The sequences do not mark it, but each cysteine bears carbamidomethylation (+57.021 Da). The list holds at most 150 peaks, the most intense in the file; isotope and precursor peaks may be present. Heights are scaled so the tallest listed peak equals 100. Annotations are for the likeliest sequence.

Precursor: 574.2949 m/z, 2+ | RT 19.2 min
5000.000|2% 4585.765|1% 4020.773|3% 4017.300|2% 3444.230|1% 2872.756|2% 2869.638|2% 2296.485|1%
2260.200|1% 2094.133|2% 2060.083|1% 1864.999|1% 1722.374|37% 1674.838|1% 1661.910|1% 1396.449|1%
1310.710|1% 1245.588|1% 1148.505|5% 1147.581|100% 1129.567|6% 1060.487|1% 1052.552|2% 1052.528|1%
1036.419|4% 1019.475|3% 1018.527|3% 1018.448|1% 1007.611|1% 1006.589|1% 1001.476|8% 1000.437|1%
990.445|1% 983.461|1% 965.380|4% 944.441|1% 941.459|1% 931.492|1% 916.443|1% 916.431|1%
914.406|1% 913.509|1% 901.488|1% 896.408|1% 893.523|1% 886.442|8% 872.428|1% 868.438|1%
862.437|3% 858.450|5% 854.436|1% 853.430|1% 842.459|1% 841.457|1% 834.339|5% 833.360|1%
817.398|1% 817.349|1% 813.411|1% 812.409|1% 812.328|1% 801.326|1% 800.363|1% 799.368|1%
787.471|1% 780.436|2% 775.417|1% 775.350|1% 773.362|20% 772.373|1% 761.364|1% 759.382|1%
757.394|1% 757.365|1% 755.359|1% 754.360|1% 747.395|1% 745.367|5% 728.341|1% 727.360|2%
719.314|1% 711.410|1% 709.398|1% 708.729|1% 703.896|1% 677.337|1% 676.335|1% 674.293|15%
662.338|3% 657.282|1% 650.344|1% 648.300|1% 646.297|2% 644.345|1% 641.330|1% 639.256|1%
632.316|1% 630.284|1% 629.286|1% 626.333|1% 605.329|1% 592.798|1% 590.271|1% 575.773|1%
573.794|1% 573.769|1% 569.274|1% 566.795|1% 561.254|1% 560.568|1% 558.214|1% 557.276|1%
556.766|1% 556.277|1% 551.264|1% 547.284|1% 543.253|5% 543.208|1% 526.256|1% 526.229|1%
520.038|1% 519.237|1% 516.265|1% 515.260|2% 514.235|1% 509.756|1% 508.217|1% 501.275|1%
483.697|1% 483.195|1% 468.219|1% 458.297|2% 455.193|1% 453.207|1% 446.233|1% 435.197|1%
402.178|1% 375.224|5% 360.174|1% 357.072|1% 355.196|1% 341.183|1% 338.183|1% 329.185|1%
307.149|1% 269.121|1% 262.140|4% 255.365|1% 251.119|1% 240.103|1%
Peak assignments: {"262.140": "y2+ +DK", "375.224": "y3+ +L", "605.329": "y5+ +MV", "862.437": "y8+ +DAA", "1018.527": "y9+ +R", "543.253": "b5+", "674.293": "b6+ +M", "773.362": "b7+ +V", "886.442": "b8+ +L", "1001.476": "b9+ +D", "269.121": "b2-NH3+", "455.193": "b4-NH3+", "526.229": "b5-NH3+", "868.438": "b8-H2O+", "983.461": "b9-H2O+", "515.260": "a5+", "646.297": "a6+", "745.367": "a7+", "858.450": "a8+", "1147.581": "precursor+"}
Interpretation: ERDAAMVLDK
Estimated confidence: very high, 99%
Modifications: none
Intensity explained: 53%
Bond coverage: 7 of 9
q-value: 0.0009
Residues the ladder does not order: D3-A5

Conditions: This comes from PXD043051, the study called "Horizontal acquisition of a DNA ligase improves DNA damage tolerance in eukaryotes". The analysed material came from Adineta vaga. The protease here was trypsin. Tandem mass spectra were obtained on timsTOF Pro.